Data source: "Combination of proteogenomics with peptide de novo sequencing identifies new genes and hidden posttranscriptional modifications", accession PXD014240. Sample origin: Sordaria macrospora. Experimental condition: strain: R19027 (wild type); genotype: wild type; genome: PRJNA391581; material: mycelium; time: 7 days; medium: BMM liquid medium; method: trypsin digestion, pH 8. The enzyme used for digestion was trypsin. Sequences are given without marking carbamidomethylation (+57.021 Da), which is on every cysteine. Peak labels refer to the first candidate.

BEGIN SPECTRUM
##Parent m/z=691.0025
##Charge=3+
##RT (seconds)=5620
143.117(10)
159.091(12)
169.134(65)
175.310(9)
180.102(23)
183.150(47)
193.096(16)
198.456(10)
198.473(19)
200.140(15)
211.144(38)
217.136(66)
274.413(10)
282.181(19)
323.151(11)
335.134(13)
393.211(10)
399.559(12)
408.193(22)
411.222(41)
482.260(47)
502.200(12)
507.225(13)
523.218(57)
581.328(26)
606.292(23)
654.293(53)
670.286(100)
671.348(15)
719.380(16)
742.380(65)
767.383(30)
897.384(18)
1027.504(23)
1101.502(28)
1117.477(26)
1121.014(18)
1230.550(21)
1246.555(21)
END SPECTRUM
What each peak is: 742.380: b7 | 654.293: y5 | 482.260: internal PLAEA | 411.222: internal PLAE | 767.383: y6 | 1101.502: y9 | 581.328: internal PLAEAV | 1027.504: b10 | 1230.550: y10 | 282.181: internal PLA | 671.348: b6 | 335.134: internal GYN | 507.225: y4
Shortlist: {"IM(+15.99)PLAEAVEGYNLFDNMK": "strong"}
Formula: C92H143N21O29S2
Calculated monoisotopic mass: 2069.9802 Da
Precursor error: +2.6 ppm
Share of listed intensity explained: 36%
Bond coverage: 8 of 17
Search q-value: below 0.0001
Observed mass: 2069.986 Da
Residues whose order the peaks leave open: I1-E6, Y11-N12, D15-K18